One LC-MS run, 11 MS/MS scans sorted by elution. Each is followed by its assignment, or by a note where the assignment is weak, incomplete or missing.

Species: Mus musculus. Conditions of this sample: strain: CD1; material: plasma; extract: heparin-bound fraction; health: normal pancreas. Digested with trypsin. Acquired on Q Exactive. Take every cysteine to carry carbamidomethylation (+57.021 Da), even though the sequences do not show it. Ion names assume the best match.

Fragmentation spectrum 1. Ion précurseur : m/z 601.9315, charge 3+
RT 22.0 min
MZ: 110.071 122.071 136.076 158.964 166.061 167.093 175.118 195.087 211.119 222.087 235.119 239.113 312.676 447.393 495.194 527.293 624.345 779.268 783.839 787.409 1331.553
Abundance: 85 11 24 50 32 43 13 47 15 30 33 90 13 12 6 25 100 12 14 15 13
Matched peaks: imm(H) at 110.07, imm(Y) at 136.08, y1 at 175.12, a2 at 211.12, internal-HP at 235.12, b2 at 239.11, y6^2 at 312.68, y5 at 527.29, y6 at 624.35, internal-PHSCCH at 779.27, y7 at 787.41, y11 at 1331.55
Matches:
* THPHSCCHYPPSPAR (90%)
Chemical formula: C76H110N26O22S2; Matched intensity: 64%

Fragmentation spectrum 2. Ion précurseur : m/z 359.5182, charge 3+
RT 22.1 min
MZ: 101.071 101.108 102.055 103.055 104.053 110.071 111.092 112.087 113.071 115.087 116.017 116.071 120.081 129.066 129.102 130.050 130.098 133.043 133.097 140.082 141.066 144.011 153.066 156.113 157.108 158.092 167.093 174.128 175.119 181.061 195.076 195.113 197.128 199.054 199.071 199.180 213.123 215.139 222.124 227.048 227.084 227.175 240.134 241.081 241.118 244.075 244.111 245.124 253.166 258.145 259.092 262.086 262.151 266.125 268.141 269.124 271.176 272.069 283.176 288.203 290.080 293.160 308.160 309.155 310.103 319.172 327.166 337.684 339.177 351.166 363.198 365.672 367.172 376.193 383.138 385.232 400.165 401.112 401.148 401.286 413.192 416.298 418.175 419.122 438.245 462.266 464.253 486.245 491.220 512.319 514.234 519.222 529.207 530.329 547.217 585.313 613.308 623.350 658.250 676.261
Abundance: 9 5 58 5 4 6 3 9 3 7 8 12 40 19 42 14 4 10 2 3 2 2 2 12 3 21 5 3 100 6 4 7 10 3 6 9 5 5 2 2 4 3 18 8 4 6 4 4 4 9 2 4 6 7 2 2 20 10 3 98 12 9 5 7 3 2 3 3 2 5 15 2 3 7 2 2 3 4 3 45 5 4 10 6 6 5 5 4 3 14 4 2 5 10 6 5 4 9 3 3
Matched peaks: imm(E) at 102.06, imm(R-NH3) at 112.09, imm(C(cam)) at 133.04, y1-H2O at 157.11, y1-NH3 at 158.09, y1 at 175.12, y2-NH3 at 271.18, y2 at 288.20, b4-H2O at 400.17, y3 at 401.29, b4 at 418.18, y4-H2O at 512.32, a5 at 519.22, b5-H2O at 529.21, y4 at 530.33, b5 at 547.22, b6-H2O at 658.25, b6 at 676.26
Matches:
* GCTVEELLR (80%)

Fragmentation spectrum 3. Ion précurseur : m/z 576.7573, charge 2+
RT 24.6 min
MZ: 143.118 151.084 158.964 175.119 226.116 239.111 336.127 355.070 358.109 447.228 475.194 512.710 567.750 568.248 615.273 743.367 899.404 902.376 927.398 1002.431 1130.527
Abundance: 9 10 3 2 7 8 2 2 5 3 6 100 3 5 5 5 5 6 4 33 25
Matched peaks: no assignments
Matches: no confident match

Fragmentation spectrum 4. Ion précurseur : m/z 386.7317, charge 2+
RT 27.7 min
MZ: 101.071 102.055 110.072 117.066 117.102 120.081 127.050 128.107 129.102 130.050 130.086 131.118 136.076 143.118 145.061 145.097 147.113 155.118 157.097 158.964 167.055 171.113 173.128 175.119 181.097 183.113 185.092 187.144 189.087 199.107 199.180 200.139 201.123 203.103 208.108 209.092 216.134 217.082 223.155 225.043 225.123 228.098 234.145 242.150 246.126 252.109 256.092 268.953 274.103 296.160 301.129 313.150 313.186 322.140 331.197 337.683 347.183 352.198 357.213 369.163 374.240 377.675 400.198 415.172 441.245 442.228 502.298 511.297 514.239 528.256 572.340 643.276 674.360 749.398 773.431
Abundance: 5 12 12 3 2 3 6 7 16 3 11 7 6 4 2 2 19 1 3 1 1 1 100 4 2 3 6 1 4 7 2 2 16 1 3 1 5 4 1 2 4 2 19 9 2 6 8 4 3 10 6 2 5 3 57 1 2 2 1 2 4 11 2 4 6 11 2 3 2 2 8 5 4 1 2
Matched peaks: imm(Q) at 101.07, y1-H2O at 129.10, y1-NH3 at 130.09, y1 at 147.11, internal-PS-CO at 157.10, a2 at 173.13, b2-H2O at 183.11, internal-PS at 185.09, b2 at 201.12, y2-H2O at 216.13, y2 at 234.15, internal-LQ at 242.15, internal-QPS at 313.15, y3-H2O at 313.19, y3 at 331.20, y4-H2O at 441.25, y4-NH3 at 442.23, y5 at 572.34
Matches:
* SLLQPSK (35%)

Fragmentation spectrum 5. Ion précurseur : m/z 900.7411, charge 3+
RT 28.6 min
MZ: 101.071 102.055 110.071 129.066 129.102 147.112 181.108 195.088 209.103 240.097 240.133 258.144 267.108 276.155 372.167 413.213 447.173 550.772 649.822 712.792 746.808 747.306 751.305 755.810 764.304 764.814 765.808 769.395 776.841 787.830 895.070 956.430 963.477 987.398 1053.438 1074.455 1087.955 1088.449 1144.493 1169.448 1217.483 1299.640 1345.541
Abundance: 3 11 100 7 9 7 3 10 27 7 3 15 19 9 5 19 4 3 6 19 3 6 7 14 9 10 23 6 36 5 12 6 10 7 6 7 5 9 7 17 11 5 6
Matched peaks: imm(Q) at 101.07, a1 at 102.06, imm(H) at 110.07, y1-H2O at 129.10, y1 at 147.11, internal-HG at 195.09, b2-H2O at 240.10, y2-H2O at 258.14, internal-HE at 267.11, y2 at 276.16, y3 at 413.21, y9^2 at 550.77, y11^2 at 649.82, y6 at 769.40, parent-NH3^3 at 895.07, y8 at 963.48, b8 at 987.40, b19^2 at 1087.96, b9 at 1088.45, b20^2 at 1144.49, b10 at 1217.48, b11 at 1345.54
Matches:
* EQEERDAETEQGPTHGHGWLHEK (99%)
Chemical formula: C113H166N36O42; Matched intensity: 57%

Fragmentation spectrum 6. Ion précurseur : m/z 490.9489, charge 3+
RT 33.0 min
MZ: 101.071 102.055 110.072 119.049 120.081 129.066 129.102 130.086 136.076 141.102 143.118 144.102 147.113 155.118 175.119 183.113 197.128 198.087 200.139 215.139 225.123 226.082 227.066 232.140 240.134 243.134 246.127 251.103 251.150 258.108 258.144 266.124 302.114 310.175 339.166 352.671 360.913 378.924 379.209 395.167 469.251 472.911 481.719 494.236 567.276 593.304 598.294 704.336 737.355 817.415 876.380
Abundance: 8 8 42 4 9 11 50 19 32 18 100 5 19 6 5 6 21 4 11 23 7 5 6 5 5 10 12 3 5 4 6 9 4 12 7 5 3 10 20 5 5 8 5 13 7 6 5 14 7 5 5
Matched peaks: no assignments
Matches: not identified

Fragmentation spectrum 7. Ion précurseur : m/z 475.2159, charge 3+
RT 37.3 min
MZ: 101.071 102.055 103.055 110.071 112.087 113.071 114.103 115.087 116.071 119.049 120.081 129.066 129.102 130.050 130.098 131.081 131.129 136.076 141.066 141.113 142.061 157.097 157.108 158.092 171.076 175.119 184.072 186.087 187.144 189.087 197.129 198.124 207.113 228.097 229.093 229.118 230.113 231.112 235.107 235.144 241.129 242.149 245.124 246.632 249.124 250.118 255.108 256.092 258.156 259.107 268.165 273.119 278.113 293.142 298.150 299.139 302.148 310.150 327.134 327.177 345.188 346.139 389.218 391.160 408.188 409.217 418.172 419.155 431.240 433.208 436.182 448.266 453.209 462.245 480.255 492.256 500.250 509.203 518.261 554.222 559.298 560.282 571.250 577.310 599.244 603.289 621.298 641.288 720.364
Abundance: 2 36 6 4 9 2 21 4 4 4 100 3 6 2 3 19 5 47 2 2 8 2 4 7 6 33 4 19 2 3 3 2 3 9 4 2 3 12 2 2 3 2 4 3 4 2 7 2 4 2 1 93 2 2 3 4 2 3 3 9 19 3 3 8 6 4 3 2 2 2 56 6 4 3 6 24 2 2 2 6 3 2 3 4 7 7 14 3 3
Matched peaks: no assignments
Matches: not identified

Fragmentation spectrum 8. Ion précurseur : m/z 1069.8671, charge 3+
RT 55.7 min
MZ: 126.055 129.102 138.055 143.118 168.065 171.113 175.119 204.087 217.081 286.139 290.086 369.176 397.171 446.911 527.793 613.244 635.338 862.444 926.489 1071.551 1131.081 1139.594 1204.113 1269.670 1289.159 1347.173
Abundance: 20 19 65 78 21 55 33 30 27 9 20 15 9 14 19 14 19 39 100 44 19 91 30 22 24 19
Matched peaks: a2 at 143.12, b2 at 171.11, y1 at 175.12, internal-TD at 217.08, internal-DGL at 286.14, b4-H2O at 369.18, y9^2 at 527.79, b6-H2O at 613.24, y11^2 at 635.34, y15^2 at 862.44, y16^2 at 926.49, y20-NH3^2 at 1131.08, y20^2 at 1139.59, y21^2 at 1204.11, y11 at 1269.67, y23^2 at 1289.16
Matches:
* GLTDEDGLEPTIDKPLEDSQPLEMVGPRR (90%)
Chemical formula: C136H223N37O50S; Matched intensity: 69%

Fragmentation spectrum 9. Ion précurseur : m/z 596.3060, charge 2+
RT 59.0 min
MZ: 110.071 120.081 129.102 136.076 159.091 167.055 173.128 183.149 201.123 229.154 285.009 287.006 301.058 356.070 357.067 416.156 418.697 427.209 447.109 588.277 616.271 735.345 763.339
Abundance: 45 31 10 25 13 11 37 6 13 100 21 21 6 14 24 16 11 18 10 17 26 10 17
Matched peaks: no assignments
Matches: unknown

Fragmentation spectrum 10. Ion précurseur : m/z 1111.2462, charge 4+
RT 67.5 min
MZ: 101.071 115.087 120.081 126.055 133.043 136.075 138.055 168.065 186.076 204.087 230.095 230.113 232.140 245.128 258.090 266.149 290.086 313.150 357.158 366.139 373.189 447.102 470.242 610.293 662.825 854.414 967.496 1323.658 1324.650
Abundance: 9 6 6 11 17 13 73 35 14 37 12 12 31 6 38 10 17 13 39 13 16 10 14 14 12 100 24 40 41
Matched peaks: no assignments
Matches: unknown

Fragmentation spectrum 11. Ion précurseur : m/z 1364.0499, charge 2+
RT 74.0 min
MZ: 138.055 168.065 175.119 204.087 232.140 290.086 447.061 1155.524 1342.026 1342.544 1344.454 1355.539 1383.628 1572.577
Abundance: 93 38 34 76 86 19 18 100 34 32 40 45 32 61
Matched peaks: no assignments
Matches: none found